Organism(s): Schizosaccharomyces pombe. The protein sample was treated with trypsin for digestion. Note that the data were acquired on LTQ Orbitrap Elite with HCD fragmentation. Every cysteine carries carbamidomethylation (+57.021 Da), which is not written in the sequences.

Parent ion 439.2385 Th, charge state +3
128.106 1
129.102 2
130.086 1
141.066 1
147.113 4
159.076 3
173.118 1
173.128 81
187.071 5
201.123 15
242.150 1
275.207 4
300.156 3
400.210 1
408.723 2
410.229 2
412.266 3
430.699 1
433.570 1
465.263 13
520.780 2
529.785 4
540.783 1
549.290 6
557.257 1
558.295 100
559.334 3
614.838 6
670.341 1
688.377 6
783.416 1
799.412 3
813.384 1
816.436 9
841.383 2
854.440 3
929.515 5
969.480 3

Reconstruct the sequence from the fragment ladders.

The precursor ion (m/z 439.2385, charge 3+) has a neutral mass of 1314.694 Da.

y series read C-terminus first; origin at water plus a proton (19.018):
y1 147.113: +128.095 = K
y2 275.207: +128.094 = K
y3 412.266: +137.059 = H
y4 559.334: +147.068 = F
y5 688.377: +129.043 = E
y6 816.436: +128.059 = Q
y7 929.515: +113.079 = L/I
Last y ion to whole peptide (MH+): 386.19 = a stretch that the mass alone does not identify

These steps get as far as {386.19}LQEFHKK, leaving the gaps open. I and L are not distinguished.

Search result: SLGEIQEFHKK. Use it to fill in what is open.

SLGE accounts for the 386.19 gap (calc. 386.180).
Its calculated mass is 1314.693 Da, and the precursor gives 1314.694.

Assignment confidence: 0.99
Assigned peaks: y1-H2O 129.102; y1-NH3 130.086; y1 147.113; internal GE-CO 159.076; a2 173.128; internal GE 187.071; b2 201.123; internal IQ 242.150; y2 275.207; internal LGE 300.156; y6-NH3++ 400.210; y6++ 408.723; y10+++ 410.229; y3 412.266; y7++ 465.263; y8-H2O++ 520.780; y8++ 529.785; y9-H2O++ 549.290; y9++ 558.295; y4 559.334; y10++ 614.838; y5 688.377; y6-NH3 799.412; y6 816.436; y7 929.515